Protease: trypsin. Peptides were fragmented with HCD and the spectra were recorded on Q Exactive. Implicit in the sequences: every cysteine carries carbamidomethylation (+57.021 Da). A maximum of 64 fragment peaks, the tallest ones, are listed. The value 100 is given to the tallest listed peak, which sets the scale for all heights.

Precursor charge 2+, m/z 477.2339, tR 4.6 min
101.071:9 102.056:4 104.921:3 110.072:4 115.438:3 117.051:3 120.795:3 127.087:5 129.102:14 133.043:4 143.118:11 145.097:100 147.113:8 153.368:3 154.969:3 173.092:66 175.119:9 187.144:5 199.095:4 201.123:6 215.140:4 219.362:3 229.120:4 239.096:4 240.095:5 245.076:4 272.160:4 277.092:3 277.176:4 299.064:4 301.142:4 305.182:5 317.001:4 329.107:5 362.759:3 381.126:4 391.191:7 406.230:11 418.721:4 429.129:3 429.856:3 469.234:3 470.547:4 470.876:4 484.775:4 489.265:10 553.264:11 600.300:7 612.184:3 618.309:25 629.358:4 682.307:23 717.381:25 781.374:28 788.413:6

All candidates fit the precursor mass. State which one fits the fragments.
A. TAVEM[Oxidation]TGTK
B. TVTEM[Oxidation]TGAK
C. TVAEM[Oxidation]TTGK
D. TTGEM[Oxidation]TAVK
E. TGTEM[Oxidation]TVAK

Answer: A

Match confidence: 99%
Assignments: 147.113 y1+ +K, 305.182 y3+ +GT, 406.230 y4+ +T, 553.264 y5+ +M[Oxidation], 682.307 y6+ +E, 781.374 y7+ +V, 391.191 y7++, 173.092 b2+ +TA, 272.160 b3+ +V, 129.102 y1-H2O+, 489.265 y5-CH4SO+, 618.309 y6-CH4SO+, 717.381 y7-CH4SO+, 788.413 y8-CH4SO+, 145.097 a2+, 201.123 int. VE-CO, 229.120 int. VE, 102.056 E immonium